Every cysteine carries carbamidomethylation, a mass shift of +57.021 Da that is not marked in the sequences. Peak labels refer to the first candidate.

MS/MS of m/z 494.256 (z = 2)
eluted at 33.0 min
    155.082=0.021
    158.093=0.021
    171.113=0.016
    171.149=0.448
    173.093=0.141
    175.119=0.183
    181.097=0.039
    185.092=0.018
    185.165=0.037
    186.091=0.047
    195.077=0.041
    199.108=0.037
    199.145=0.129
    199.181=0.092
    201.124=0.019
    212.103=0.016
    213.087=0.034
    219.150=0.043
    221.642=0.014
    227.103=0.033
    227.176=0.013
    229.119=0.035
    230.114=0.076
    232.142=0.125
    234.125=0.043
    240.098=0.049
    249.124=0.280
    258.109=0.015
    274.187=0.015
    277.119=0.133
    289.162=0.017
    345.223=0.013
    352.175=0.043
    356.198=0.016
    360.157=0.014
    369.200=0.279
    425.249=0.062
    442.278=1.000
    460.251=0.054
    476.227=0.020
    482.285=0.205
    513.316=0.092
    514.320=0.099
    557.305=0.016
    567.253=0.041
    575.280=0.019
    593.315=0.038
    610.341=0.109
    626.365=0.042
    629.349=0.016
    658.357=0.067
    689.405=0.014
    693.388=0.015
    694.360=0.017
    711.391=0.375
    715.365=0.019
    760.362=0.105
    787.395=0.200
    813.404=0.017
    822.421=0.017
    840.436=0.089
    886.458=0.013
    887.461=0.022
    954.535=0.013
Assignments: y1-NH3 at 158.093, y1 at 175.119, y2 at 232.142, a2 at 249.124, b2 at 277.119, y3-NH3 at 352.175, y6²⁺ at 356.198, b3-H2O at 360.157, y3 at 369.200, y4 at 482.285, y5-NH3 at 593.315, y5 at 610.341, y6-H2O at 693.388, y6-NH3 at 694.360, y6 at 711.391, y7-H2O at 822.421, y7 at 840.436
Candidate: FETQIHGR (99%)
Modified residues: none
Formula: C43H66N14O13
Cleavages seen: 7 of 7
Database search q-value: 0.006
Cleavage: one end was not made by the enzyme

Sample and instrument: Species: Nitrospira marina Nb-295. Sample details: strain: Nb-295; material: cells. Digested with trypsin. Spectra from Q Exactive.